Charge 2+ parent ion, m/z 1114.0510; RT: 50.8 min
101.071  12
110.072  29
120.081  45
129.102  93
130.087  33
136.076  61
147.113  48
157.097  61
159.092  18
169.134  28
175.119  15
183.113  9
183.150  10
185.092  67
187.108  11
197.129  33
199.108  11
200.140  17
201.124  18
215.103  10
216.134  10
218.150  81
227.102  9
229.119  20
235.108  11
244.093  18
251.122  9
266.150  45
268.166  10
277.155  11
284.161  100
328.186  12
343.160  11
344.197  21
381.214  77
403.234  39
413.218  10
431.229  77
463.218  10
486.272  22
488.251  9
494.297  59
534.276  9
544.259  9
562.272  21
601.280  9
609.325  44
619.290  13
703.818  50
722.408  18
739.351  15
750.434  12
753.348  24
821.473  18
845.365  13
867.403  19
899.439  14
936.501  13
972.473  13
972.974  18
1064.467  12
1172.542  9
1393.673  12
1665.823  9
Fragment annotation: y1 +K 147.113 | y2 +A 218.150 | y3 +Y 381.214 | y4 +L 494.297 | y5 +D 609.325 | y6 +I 722.408 | y7 +V 821.473 | y8 +D 936.501 | y12 1393.673 | y15 +GSK 1665.823 | y17(2+) +FM 972.473 | b2 +SP 185.092 | b3 +V 284.161 | b4 +F 431.229 | b5 +M 562.272 | b6 +G 619.290 | b10 1064.467 | b13(2+) +VQD 703.818 | b14(2+) +V 753.348 | b16(2+) +ID 867.403 | y1-H2O 129.102 | y1-NH3 130.087 | y2-H2O 200.140 | y2-NH3 201.124 | b3-H2O 266.150 | b4-H2O 413.218 | b5-H2O 544.259 | b6-H2O 601.280 | a2 157.097 | a4 403.234 | a5 534.276 | internal PV-CO 169.134 | internal DV-CO 187.108 | internal PV 197.129 | internal DV 215.103 | internal SK 216.134 | internal ID 229.119 | internal YA 235.108 | internal QD 244.093 | internal LY 277.155 | internal DVI 328.186 | internal DVQ 343.160 | internal PVF 344.197 | internal DLYA 463.218 | Imm-Q 101.071 | Imm-F 120.081 | Imm-Y 136.076 | y17(2+) isotope 972.974
Top hit: SPVFMGSKDDVQDVIDLYAK [high]
Chemical formula: C99H155N23O33S
Theoretical neutral mass: 2226.0878 Da
Mass error: -0.2 ppm
Share of listed intensity explained: 87%
Bond coverage: 15 of 19
Neutral mass: 2226.087 Da
Stretches of unproven order: S1-P2, S7-K8, V11-Q12

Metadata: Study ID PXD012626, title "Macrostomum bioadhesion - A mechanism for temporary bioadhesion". Species of origin: Macrostomum lignano. Recorded for this sample: strain: DV1. Digestion: trypsin. Instrument used: Q Exactive. Fragmentation used: HCD.